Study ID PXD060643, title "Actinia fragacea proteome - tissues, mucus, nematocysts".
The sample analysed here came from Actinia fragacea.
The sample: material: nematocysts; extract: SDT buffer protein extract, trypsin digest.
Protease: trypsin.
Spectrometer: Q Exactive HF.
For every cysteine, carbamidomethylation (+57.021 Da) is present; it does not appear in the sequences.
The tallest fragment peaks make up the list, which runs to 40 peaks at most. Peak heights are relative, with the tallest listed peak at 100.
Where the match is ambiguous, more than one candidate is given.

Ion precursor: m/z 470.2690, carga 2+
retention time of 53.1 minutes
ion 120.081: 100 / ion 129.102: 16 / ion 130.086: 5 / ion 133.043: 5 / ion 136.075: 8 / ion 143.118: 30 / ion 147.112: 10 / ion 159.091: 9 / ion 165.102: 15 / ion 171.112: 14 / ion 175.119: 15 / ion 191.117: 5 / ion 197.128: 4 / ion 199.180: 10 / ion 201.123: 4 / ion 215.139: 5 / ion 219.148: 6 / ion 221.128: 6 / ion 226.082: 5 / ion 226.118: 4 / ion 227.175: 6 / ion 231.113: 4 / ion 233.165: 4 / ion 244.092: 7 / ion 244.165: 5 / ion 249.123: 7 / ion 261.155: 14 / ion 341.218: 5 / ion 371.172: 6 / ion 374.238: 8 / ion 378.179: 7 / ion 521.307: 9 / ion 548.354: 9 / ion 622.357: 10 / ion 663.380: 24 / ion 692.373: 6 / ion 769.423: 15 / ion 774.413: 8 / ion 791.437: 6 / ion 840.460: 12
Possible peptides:
- VAFTFLNK - very high
PTMs: none; Formula: C46H70N10O11; Theoretical neutral mass: 938.5226 Da; Precursor error: +1.0 ppm; Bond coverage: 7 of 7; Neutral mass: 938.523 Da
Explained peaks: 120.081 F immonium | 129.102 y1-H2O | 130.086 y1-NH3 | 143.118 a2 | 147.112 y1 | 171.112 b2 | 221.128 int. FT-CO | 231.113 int. FT-H2O | 249.123 int. FT | 261.155 y2 | 374.238 y3 | 521.307 y4 | 622.357 y5 | 769.423 y6 | 840.460 y7